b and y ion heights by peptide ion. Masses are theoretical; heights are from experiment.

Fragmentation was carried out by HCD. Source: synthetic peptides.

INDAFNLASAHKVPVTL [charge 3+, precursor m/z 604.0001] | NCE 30
(132.102,410) [y1] | (228.134,599) [b2] | (233.150,739) [y2] | (332.218,30) [y3]
(343.161,380) [b3] | (397.250,70) [y7++] | (414.198,80) [b4] | (429.271,999) [y4]
(432.769,30) [y8++] | (476.285,50) [y9++] | (511.803,100) [y10++] | (528.339,120) [y5]
(561.267,140) [b5] | (568.345,140) [y11++] | (625.367,300) [y12++] | (656.434,150) [y6]
(675.310,180) [b6] | (691.365,90) [b13++] | (698.901,500) [y13++] | (734.420,340) [y14++]
(788.394,40) [b7] | (789.425,40) [b15++] | (791.933,529) [y15++] | (793.493,230) [y7]
(839.949,110) [b16++] | (848.954,629) [y16++] | (864.530,90) [y8] | (951.562,230) [y9]
(1022.599,230) [y10] | (1135.683,80) [y11] | (1249.726,70) [y12]

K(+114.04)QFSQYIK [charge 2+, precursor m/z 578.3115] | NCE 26
(147.113,300) [y1] | (260.197,130) [y2] | (371.204,210) [b2] | (423.260,120) [y3]
(448.717,20) [b6++] | (505.259,20) [b7++] | (518.272,140) [b3] | (551.319,50) [y4]
(605.304,20) [b4] | (638.351,290) [y5] | (733.363,150) [b5] | (785.419,999) [y6]
(896.426,300) [b6] | (913.478,250) [y7] | (1009.510,260) [b7]

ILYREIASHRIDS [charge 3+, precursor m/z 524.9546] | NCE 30
(106.050,50) [y1] | (221.077,20) [y2] | (227.175,100) [b2] | (314.164,60) [y5++]
(338.195,30) [b5++] | (357.680,90) [y6++] | (393.199,50) [y7++] | (394.737,20) [b6++]
(430.255,10) [b7++] | (449.741,20) [y8++] | (490.262,150) [y4] | (592.313,40) [y10++]
(620.352,40) [b10++] | (627.321,120) [y5] | (673.844,999) [y11++] | (675.382,110) [b5]
(714.353,190) [y6] | (730.386,879) [y12++] | (734.407,50) [b12++] | (785.390,130) [y7]
(788.466,50) [b6] | (859.504,50) [b7] | (946.536,30) [b8]

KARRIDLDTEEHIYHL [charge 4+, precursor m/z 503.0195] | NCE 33
(132.102,485) [y1] | (256.674,29) [b4++] | (269.161,400) [y2] | (341.687,314) [y5++]
(370.730,457) [b6++] | (406.208,114) [y6++] | (432.224,285) [y3] | (484.785,571) [b8++]
(488.923,799) [b12+++] | (521.254,86) [y8++] | (526.618,257) [b13+++] | (535.309,171) [b9++]
(545.308,228) [y4] | (580.972,143) [b14+++] | (599.831,657) [b10++] | (626.659,143) [b15+++]
(627.659,57) [y15+++] | (635.309,57) [y10++] | (664.352,999) [b11++] | (682.367,86) [y5]
(732.881,514) [b12++] | (789.423,171) [b13++] | (870.955,200) [b14++]